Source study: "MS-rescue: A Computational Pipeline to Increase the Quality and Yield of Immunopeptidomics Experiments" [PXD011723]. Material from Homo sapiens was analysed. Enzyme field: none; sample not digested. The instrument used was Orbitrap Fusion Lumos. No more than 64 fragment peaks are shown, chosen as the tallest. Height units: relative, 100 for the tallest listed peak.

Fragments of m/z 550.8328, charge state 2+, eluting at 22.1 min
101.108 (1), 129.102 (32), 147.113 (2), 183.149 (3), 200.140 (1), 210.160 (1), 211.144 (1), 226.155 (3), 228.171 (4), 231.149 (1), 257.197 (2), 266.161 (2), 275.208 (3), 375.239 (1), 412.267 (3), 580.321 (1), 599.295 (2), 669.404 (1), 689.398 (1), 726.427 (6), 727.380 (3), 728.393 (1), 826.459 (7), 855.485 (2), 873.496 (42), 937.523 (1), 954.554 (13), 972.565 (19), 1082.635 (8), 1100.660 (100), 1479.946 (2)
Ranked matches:
1. KVFGGTVHKK (confidence 0.99)
Monoisotopic mass: 1099.6502 Da | Precursor mass error: +0.8 ppm | Intensity explained: 91% | Cleavages seen: 7 of 9 | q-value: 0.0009 | Protein match: GMP synthase [glutamine-hydrolyzing] (GMPS, P49915) | Position in protein: 112-121 | Species: Homo sapiens | Order not fixed by the main ion series: G5-V7
Marked peaks: 101.11 a1, 129.10 y1-H2O, 147.11 y1, 210.16 b2-H2O, 211.14 b2-NH3, 228.17 b2, 257.20 y2-H2O, 266.16 int. HK, 275.21 y2, 375.24 b3, 412.27 y3, 669.40 y6, 689.40 b7, 726.43 y7, 826.46 b8, 855.49 y8-H2O, 873.50 y8, 937.52 b9-NH3, 954.55 b9, 972.57 y9, 1100.66 precursor